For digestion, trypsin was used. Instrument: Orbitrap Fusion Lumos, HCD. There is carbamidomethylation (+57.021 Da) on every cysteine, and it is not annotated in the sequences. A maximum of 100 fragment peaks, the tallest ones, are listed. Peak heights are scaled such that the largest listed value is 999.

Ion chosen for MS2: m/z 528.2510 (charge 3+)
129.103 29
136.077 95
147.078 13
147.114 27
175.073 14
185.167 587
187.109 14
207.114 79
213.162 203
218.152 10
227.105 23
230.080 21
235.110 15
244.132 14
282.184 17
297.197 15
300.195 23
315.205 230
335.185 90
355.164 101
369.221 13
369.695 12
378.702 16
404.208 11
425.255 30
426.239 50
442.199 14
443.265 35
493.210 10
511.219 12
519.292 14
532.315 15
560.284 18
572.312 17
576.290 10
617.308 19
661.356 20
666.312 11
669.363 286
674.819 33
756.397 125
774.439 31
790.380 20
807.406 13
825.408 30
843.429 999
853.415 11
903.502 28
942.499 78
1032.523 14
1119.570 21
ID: AYDNSEELEEQKK (prob. 90%)
PTMs: none; Theoretical neutral mass: 1581.7158 Da; Bonds covered: 8 of 12; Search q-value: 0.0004; Measured neutral mass: 1581.731 Da
Fragment assignments:
y1-H2O	129.103
immonium Y	136.077
y1	147.114
a2	207.114
b2	235.110
y4	532.315
y9++	560.284
y10++	617.308
y5	661.356
y11-NH3++	666.312
y11++	674.819
y6	774.439
y8	1032.523
y9	1119.570
Probable second peptide in the scan: LVSSPEQPAK, 2+, precursor 528.30. Ions: b2 213.162, y2 218.152, b3 300.195, y3 315.205, y4 443.265, y5 572.312, y6 669.363, y7 756.397, y8 843.429, y9 942.499